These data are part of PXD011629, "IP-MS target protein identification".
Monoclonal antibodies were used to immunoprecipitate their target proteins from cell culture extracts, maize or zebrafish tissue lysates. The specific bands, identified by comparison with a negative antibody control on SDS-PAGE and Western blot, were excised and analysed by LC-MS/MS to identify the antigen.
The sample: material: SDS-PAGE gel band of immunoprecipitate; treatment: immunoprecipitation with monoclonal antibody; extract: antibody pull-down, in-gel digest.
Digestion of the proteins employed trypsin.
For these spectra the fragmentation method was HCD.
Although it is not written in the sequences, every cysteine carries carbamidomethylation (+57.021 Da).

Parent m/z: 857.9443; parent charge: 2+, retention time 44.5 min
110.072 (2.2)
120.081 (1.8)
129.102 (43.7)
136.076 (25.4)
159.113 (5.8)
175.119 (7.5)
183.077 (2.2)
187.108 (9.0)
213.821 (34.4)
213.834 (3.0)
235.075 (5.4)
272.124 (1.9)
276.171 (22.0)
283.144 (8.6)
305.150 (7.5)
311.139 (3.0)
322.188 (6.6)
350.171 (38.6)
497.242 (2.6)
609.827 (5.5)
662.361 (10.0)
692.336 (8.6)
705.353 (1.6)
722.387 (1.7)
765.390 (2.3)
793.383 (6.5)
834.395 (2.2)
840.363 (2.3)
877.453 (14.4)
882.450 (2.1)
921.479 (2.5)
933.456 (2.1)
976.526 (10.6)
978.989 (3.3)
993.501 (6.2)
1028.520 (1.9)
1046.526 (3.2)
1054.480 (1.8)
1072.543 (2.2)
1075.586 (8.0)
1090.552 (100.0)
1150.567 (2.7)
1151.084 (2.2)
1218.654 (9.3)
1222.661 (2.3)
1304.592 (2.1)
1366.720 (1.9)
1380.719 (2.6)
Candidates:
- SVYFKPSLTPSGEFR, 99%
Calculated monoisotopic mass: 1713.8726 Da | Precursor mass error: +0.8 ppm | Share of listed intensity explained: 60% | Bonds covered: 9 of 14 | Protein: Nuclear pore complex protein Nup153 (NUP153, P49790) | Protein's organism: Homo sapiens | Residues the ladder does not order: S1-V2, S7-L8, P10-E13
Fragment assignments:
175.119,y1
322.188,y2
692.336,y6
793.383,y7
993.501,y9
1090.552,y10
1218.654,y11
609.827,y11^2
187.108,b2
350.171,b3
497.242,b4
722.387,b6
1072.543,y10-H2O
159.113,a2
276.171,int(FK)
283.144,int(YF-CO)
311.139,int(YF)
120.081,immonium F
136.076,immonium Y